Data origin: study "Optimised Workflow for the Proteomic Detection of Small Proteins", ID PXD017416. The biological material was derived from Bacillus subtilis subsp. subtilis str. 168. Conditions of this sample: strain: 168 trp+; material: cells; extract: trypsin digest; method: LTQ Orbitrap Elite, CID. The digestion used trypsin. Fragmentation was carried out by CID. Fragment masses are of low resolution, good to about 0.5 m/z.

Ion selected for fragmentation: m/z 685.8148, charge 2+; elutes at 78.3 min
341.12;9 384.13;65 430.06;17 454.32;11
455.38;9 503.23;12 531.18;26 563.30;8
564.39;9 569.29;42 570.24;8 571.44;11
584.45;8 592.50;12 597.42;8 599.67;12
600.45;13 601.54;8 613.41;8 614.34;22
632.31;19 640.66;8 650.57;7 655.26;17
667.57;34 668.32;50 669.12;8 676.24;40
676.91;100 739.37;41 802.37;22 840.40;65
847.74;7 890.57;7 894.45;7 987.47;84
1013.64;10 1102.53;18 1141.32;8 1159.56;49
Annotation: y4 = 454.32 | y5 +D = 569.29 | y6 +V = 668.32 | y7 +A = 739.37 | y8 +T = 840.40 | y9 +F = 987.47 | y10 +D = 1102.53 | y11 +G = 1159.56 | b4 = 384.13 | b5 +F = 531.18 | b6 +T = 632.31 | b8 +AV = 802.37 | y11-H2O(2+) = 571.44 | b6-H2O = 614.34 | a5 = 503.23 | prec-H2O(2+) = 676.91 | y5 iso1 = 570.24 | y6 iso1 = 669.12
Call: (+26)-NAGDFTAVDYSGK [very likely, 90%]
Modifications: an acetaldehyde adduct on the N-terminus
Explained intensity: 71%
Observed mass: 1369.615 Da
Order taken from the database: N1-A2, Y10-K13